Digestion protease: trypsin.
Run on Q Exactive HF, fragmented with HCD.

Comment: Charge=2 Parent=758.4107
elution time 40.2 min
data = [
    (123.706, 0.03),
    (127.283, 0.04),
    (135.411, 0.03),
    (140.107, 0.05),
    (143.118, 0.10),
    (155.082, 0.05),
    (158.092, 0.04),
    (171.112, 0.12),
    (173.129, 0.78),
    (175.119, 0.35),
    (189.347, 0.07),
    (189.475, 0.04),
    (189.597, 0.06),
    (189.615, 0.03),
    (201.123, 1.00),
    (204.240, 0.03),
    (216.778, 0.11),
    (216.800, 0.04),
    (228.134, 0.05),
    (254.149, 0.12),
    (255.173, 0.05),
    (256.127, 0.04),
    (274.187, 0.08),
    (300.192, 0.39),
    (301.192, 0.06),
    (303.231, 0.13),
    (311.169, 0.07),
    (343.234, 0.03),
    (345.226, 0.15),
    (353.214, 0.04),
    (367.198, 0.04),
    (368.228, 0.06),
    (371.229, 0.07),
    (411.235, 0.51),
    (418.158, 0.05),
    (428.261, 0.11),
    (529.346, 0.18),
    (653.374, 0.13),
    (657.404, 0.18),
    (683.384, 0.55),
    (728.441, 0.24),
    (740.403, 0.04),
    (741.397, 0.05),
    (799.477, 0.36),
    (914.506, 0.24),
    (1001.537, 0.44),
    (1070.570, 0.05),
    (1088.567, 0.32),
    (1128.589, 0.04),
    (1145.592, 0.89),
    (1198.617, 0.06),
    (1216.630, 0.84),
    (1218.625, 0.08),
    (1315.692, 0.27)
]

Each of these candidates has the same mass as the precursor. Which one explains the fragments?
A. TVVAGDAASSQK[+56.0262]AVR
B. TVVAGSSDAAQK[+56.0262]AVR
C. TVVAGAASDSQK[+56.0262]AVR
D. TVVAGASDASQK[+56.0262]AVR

Answer: B

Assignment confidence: very likely, 90%
Annotation: 143.118 internal-VA-CO, 158.092 y1-NH3, 171.112 internal-VA, 173.129 a2, 175.119 y1, 201.123 b2, 228.134 internal-VAG, 274.187 y2, 300.192 b3, 343.234 a4, 345.226 y3, 353.214 b4-H2O, 371.229 b4, 529.346 y4, 657.404 y5, 728.441 y6, 799.477 y7, 914.506 y8, 1001.537 y9, 1088.567 y10, 1145.592 y11, 1198.617 y12-H2O, 1216.630 y12, 1315.692 y13